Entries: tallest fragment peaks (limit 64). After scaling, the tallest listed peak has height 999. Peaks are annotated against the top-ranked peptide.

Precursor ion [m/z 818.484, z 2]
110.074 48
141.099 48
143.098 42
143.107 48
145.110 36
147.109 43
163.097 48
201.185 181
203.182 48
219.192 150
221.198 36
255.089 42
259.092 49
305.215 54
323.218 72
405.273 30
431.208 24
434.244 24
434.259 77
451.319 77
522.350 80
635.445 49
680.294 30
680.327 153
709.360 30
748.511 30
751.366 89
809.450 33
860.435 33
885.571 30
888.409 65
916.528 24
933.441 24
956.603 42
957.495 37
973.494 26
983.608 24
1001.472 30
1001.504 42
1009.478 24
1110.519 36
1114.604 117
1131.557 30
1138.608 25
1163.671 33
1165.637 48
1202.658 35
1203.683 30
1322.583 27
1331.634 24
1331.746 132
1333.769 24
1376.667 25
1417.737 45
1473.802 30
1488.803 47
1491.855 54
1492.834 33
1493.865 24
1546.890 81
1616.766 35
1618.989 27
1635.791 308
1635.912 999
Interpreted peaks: imm(H) = 110.074; tag ion = 305.215; b1 = 434.259; y2 = 522.350; y3 = 635.445; b3 = 680.327; y4 = 748.511; b4 = 751.366; parent-H2O++ = 809.450; y5 = 885.571; b5 = 888.409; y6 = 956.603; b6 = 1001.504; b7 = 1114.604; b8 = 1546.890
Peptide call: (+304.21)-EMDAHLLK(+304.21)A
Reliability: 0.99
Runners-up: none found
Mods: an iTRAQ 8-plex tag on the N-terminus and an iTRAQ 8-plex tag on K8
Elemental formula: C58[13C]14H122N18[15N]2O20S
Matched intensity: 23%
Residues the ladder does not order: M2-D3

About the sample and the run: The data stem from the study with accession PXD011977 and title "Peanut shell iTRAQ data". Taxonomy: Arachis hypogaea. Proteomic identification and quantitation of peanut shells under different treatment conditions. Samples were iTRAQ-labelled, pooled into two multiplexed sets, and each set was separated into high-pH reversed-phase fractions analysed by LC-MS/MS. Experimental condition: run type: fraction series; material: shell; extract: high-pH reversed-phase peptide fraction; itraq channels: mixed treatment conditions. Proteins were cut into peptides with trypsin. The measurements were made on TripleTOF 5600.